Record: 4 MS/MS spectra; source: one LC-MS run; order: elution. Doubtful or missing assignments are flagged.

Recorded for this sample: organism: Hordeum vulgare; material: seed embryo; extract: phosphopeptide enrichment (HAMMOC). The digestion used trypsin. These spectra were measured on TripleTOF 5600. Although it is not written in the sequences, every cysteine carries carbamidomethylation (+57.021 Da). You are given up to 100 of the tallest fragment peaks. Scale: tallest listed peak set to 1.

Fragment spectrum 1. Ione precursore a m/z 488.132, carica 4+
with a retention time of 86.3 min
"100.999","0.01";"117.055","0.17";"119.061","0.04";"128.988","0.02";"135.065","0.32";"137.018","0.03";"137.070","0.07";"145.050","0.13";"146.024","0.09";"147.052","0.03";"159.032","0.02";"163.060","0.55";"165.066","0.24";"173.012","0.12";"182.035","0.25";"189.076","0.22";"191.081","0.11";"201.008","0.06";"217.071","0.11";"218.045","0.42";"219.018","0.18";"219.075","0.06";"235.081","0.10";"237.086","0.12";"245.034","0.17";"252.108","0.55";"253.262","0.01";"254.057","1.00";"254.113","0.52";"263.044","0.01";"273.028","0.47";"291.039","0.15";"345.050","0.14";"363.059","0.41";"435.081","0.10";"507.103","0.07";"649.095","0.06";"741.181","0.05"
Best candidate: not identified

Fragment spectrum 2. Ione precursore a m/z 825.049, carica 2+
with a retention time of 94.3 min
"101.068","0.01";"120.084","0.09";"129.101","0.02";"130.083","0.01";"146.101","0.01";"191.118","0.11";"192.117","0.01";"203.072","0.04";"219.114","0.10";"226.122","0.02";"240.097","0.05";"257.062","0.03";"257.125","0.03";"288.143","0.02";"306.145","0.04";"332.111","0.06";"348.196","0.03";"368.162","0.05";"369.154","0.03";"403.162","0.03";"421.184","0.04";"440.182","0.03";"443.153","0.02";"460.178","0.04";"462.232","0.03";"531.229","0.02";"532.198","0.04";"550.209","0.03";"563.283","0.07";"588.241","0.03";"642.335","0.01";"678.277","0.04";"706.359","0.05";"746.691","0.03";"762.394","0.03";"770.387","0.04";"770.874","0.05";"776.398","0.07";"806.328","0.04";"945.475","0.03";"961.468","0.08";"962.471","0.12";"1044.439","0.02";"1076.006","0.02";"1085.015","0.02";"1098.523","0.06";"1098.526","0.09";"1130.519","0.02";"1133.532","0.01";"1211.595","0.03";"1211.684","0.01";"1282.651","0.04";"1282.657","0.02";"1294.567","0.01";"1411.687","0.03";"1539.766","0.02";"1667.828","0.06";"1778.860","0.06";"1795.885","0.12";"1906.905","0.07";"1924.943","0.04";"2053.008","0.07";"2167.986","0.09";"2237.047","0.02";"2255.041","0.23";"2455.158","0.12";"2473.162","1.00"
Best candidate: none found

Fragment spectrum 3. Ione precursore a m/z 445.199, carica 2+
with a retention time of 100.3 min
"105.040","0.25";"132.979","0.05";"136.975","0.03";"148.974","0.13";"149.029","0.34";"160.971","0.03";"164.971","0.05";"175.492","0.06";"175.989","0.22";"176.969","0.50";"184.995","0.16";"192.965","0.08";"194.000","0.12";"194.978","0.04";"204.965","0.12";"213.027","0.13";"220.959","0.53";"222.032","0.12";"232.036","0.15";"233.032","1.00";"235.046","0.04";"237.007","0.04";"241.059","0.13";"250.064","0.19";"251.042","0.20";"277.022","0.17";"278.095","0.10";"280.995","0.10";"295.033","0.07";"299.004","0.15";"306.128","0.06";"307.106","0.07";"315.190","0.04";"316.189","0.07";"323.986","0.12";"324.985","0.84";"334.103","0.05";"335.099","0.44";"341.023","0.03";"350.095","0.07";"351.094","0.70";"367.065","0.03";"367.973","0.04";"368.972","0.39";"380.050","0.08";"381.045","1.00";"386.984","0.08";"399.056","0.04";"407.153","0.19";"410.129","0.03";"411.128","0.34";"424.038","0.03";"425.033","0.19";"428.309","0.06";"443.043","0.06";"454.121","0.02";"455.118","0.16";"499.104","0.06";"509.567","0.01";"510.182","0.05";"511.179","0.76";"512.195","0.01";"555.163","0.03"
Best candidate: no confident match

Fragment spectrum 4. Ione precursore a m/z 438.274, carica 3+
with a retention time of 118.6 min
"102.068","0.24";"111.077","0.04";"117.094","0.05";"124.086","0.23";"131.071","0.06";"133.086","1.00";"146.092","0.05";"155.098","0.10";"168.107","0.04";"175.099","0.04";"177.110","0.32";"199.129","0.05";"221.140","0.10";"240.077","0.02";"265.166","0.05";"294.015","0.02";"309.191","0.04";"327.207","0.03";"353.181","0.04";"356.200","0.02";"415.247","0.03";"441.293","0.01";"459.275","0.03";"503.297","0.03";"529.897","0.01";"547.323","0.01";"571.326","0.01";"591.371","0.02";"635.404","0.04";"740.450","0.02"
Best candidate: no confident match